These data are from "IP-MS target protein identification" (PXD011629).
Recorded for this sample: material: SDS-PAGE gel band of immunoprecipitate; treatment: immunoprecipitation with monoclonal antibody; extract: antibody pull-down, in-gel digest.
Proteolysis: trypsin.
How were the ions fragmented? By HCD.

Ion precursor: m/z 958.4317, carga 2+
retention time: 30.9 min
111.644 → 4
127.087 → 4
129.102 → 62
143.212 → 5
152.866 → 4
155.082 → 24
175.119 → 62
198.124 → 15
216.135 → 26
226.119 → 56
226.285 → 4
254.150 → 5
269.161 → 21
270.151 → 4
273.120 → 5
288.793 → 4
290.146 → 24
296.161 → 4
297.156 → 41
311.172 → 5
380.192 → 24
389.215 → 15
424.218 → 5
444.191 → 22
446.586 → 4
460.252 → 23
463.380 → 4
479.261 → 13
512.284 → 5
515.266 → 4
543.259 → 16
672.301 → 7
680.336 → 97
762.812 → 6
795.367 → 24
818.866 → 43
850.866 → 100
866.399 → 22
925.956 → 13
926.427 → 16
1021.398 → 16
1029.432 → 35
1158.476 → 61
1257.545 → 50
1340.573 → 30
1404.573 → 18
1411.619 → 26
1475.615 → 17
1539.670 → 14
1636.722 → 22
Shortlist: {"SKPGAAM[Oxidation]VEM[Dioxidation]ADGYAVDR": 0.90}
Mods: oxidation on M7 and dioxidation on M10
Chemical formula: C78H126N22O30S2
Share of listed intensity explained: 82%
Backbone bonds with an ion: 13 of 17
Protein: Heterogeneous nuclear ribonucleoprotein L (HNRNPL, P14866)
Location: 417-434
Peak assignments:
int. PG-CO: 127.087
int. PG: 155.082
y1: 175.119
b2-H2O: 198.124
b2: 216.135
int. PGA: 226.119
y2-NH3: 273.120
y2: 290.146
b3-NH3: 296.161
int. PGAA: 297.156
y3: 389.215
b5-NH3: 424.218
int. PGAAM[Oxidation]: 444.191
y4: 460.252
b6: 512.284
int. PGAAM[Oxidation]V: 543.259
y6: 680.336
y7: 795.367
y16-CH4SO^2: 818.866
y16^2: 850.866
y8: 866.399
p-CH4SO^2: 926.427
y9: 1029.432
y10: 1158.476
y11: 1257.545
y12-CH4SO: 1340.573
y12: 1404.573
y13-CH4SO: 1411.619
y13: 1475.615
y15-CH4SO: 1539.670
y16-CH4SO: 1636.722